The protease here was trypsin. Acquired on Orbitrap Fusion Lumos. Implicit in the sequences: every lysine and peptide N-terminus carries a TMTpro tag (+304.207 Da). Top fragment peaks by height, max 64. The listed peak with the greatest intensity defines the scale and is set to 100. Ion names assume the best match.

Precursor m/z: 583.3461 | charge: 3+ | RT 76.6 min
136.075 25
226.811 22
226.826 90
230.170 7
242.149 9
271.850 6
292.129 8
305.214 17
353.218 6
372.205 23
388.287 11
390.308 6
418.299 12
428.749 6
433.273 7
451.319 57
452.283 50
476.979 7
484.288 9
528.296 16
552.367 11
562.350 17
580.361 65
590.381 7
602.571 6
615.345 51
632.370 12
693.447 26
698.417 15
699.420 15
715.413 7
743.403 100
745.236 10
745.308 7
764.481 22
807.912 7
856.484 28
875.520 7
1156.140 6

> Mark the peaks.
immonium Y at 136.075 | internal QL at 242.149 | internal YQ at 292.129 | cleaved tag at 305.214 | y1 at 451.319 | b1 at 452.283 | y2-H2O at 562.350 | y2 at 580.361 | b2 at 615.345 | y3 at 693.447 | a3 at 715.413 | b3 at 743.403 | y4 at 764.481 | b4 at 856.484 | y5-NH3 at 875.520

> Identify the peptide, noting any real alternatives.
1) FYQLQAIEK - 99%

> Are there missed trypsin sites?
Zero missed sites.

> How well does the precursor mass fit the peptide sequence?
The error is 0.0 ppm relative to the theoretical m/z of 583.3461.

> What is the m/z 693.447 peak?
m/z 693.447 is identified as y3, representing the last 3 residues (IEK), charge 1+.